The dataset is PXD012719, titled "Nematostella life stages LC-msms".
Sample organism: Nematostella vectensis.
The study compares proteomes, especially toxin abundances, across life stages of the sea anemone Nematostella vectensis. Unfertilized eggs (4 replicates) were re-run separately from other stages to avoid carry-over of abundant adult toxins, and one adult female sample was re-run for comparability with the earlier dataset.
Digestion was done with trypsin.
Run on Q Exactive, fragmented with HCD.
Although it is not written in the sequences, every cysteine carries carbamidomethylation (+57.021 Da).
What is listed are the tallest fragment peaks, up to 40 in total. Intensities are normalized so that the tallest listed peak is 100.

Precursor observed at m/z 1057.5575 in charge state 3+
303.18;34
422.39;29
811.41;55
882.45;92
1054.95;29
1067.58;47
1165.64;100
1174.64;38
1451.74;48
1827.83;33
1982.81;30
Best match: VLTAQDGQTNLFYSPASIVVALAMTYLGAR
Confidence: 0.60
Other candidates: nothing close
Fragment ions:
303.18 → y3
811.41 → y7
882.45 → y8
1165.64 → y11
1451.74 → b13